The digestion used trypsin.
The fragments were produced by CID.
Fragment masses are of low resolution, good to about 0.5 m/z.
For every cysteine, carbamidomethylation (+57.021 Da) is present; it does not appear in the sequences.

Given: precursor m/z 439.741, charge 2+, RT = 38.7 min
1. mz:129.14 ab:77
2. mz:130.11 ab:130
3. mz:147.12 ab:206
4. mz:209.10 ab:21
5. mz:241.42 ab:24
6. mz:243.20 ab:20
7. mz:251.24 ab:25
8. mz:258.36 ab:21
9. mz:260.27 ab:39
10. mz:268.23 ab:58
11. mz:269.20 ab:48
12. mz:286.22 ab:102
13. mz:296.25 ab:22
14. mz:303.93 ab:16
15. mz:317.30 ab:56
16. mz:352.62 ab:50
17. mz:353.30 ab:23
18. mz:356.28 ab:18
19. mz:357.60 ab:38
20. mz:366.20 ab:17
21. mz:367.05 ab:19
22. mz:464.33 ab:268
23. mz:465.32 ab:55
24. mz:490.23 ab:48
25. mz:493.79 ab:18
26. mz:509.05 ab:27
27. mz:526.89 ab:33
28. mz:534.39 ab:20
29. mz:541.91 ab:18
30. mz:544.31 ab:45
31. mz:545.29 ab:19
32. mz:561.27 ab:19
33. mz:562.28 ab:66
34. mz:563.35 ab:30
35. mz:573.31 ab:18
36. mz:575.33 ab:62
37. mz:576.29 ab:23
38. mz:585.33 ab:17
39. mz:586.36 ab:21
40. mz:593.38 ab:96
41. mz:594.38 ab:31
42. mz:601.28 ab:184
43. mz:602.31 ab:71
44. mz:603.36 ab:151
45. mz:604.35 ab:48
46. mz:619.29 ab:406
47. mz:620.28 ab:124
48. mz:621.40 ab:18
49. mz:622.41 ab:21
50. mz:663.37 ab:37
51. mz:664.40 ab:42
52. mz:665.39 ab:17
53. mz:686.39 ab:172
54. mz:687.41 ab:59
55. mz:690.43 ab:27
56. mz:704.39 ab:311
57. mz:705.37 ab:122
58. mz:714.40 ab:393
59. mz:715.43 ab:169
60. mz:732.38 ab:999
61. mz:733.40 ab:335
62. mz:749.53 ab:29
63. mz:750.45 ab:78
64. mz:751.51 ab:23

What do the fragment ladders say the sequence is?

Precursor (2+) at m/z 439.741: neutral mass 877.467 Da.

Reading the y ions from the C-terminus, with water plus a proton (19.018) as the start:
y1 147.12: +128.10 = K/Q
y2 260.27: +113.15 = L/I
y3 317.30: +57.03 = G
y4 464.33: +147.03 = F
y5 593.38: +129.05 = E
y6 749.53: +156.15 = R
Difference between MH+ and the last y ion: 128.94 = E

The b-ion series, read from the N-terminus, with a start of 1.007 (one proton):
b2 286.22: +285.21 = tentatively E + R, or V + W, order unknown
b4 562.28: +276.06 = tentatively E + F, or E + M(+15.99), or L/I + Y, order unknown
b5 619.29: +57.01 = G
b6 732.38: +113.09 = L/I
Step from the final b ion to the whole peptide (MH+ - H2O): 128.08 = K/Q

Peptide: EREFGIK | calculated mass: 877.466 Da. The masses do not tell L from I or K from Q, so that choice is not read from the ladders.

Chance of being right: 99%
Assigned peaks: {"b6": 732.38, "b5": 619.29, "b6-18": 714.40, "b6 M+1": 733.40, "a6": 704.39, "y4": 464.33, "y1": 147.12, "b5-18": 601.28, "b6-18 M+1": 715.43, "y1-17": 130.11, "b5 M+1": 620.28, "b2": 286.22, "y5": 593.38, "y1-18": 129.14, "b4": 562.28, "y5-18": 575.33, "b2-18": 268.23, "y3": 317.30, "y4 M+1": 465.32, "b4-18": 544.31, "y2": 260.27, "y5 M+1": 594.38, "b4 M+1": 563.35, "y6": 749.53, "y2-17": 243.20}